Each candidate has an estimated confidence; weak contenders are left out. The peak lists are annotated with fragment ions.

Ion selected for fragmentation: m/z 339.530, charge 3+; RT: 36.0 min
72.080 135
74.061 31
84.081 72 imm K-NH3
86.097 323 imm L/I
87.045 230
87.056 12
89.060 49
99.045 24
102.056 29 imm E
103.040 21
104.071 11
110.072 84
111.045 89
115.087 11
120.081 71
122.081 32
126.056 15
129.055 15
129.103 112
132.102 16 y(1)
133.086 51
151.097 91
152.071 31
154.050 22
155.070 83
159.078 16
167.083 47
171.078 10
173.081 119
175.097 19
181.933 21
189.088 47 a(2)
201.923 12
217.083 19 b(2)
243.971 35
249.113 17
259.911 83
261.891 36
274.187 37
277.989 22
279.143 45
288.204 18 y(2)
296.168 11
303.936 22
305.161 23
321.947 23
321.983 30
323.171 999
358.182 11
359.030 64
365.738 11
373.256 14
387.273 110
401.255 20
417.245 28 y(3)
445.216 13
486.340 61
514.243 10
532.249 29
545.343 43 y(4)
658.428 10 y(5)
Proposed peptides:
- SEAALKERI | 90%
Mods: none | Theoretical neutral mass: 1015.5662 Da | Intensity explained: 16% | Protein match: Small ribosomal subunit protein mS39 (PTCD3, Q96EY7) | Location: 153-161 | Measured neutral mass: 1015.568 Da

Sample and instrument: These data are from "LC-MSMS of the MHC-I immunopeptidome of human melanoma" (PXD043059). Sample: Homo sapiens. Recorded for this sample: extract: MHC class I immunoprecipitated peptides. Prep note: protease digestion skipped. These spectra were measured on orbitrap.